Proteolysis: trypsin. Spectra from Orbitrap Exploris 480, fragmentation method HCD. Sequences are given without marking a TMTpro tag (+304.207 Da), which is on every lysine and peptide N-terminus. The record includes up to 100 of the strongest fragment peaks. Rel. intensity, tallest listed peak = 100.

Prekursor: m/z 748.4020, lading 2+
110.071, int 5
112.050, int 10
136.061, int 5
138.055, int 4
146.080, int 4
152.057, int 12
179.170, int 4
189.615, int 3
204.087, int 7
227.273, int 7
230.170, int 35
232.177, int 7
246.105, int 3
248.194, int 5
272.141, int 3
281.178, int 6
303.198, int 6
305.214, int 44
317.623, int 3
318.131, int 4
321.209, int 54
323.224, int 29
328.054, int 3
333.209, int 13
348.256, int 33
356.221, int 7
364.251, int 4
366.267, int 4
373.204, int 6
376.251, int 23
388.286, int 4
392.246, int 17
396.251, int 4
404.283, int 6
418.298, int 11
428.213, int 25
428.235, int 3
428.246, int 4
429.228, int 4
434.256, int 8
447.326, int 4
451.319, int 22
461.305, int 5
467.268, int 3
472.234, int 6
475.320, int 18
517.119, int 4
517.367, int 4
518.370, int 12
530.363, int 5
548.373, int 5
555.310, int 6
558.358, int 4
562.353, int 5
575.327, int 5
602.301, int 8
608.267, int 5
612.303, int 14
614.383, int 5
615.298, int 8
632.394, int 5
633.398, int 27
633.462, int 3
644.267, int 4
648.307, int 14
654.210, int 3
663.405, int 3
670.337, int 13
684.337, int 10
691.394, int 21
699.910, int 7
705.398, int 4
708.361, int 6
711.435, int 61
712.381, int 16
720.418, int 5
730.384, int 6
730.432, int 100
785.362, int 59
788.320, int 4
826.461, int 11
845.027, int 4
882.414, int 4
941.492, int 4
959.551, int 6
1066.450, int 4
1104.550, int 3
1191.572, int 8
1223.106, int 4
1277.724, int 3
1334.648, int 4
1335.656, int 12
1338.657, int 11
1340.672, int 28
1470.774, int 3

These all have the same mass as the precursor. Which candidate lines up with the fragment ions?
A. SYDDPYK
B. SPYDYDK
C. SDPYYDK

The peptide is SYDDPYK (A). The counts of b and y ions that match are 11 for A, 3 for B and 3 for C.

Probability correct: 99%
Annotation: 451.319 y1 | 614.383 y2 | 711.435 y3 | 826.461 y4 | 941.492 y5 | 1104.550 y6 | 392.246 b1 | 555.310 b2 | 670.337 b3 | 785.362 b4 | 882.414 b5 | 364.251 a1 | 305.214 intact tag